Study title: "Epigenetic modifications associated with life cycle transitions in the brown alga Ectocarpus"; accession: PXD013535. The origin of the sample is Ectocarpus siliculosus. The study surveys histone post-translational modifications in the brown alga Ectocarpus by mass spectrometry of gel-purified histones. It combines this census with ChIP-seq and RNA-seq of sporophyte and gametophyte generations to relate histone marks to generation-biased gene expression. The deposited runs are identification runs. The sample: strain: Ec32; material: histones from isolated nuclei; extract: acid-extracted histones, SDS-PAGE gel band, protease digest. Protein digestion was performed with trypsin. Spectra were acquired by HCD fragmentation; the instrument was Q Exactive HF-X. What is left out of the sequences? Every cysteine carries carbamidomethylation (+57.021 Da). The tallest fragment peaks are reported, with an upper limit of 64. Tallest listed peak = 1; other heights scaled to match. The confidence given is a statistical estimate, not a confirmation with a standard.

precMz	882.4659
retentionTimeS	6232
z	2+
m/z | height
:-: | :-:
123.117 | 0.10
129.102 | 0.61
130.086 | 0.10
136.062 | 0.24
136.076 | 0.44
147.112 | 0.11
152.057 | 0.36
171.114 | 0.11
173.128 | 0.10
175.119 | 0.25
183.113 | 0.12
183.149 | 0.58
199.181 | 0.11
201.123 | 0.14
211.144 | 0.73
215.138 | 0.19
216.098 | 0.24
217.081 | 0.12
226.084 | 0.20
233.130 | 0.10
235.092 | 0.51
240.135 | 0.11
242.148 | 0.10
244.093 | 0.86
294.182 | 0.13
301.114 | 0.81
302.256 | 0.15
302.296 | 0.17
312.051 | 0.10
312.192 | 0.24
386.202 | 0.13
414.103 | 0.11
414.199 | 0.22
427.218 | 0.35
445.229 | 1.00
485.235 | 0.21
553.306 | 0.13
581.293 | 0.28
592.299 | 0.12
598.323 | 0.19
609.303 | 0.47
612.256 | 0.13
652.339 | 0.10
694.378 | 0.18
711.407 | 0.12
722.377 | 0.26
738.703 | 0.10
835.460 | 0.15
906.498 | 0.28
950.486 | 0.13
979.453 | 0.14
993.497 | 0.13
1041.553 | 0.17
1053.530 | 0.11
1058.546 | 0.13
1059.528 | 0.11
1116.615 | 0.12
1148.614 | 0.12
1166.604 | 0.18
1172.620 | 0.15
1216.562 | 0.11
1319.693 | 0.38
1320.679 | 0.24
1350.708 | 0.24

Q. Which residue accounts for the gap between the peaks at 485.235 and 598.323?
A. gap=113.088; residue=leucine or isoleucine (L/I); residue mass=113.084

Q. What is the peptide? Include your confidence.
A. NEGIALLKEFGFPLTD
ID confidence: 99%

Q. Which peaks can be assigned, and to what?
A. y2 at 235.092; y4 at 445.229; y5 at 592.299; y9 at 1053.530; y10 at 1166.604; y12 at 1350.708; b2 at 244.093; b3 at 301.114; b4 at 414.199; b5 at 485.235; b6 at 598.323; b7 at 711.407; b11 at 1172.620; b12 at 1319.693; y2-18 at 217.081; y4-18 at 427.218; y10-18 at 1148.614; b2-18 at 226.084; b6-17 at 581.293; b7-17 at 694.378; a2 at 216.098; a4 at 386.202; int. GI at 171.114; int. PL-28 at 183.149; int. PL at 211.144; int. LT at 215.138; int. GIA at 242.148; int. PLT-18 at 294.182; int. PLT at 312.192